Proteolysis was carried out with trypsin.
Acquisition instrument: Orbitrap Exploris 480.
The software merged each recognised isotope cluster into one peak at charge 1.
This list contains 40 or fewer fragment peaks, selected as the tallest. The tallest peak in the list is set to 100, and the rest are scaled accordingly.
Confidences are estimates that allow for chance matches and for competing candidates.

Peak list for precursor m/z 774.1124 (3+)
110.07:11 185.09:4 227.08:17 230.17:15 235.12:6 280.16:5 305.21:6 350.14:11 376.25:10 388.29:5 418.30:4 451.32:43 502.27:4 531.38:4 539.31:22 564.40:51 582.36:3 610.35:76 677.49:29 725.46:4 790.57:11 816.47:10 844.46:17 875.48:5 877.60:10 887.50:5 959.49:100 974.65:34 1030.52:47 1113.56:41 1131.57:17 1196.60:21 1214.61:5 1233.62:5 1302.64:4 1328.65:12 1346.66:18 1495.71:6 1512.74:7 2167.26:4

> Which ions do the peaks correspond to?
451.32 is y1 | 564.40 is y2 | 677.49 is y3 | 790.57 is y4 | 877.60 is y5 | 974.65 is y6 | 376.25 is b1 | 539.31 is b2 | 610.35 is b3 | 844.46 is b5 | 959.49 is b6 | 1030.52 is b7 | 1131.57 is b8 | 1346.66 is b10 | 1113.56 is b8-H2O | 1214.61 is b9-H2O | 1328.65 is b10-H2O | 1512.74 is b12-H2O | 582.36 is a3 | 816.47 is a5 | 185.09 is internal PS | 235.12 is internal PH | 350.14 is internal PHD | 110.07 is imm H | 305.21 is whole tag

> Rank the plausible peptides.
(tmtpro)-AYAPHDATTNPSLILK(tmtpro)
Match confidence: secure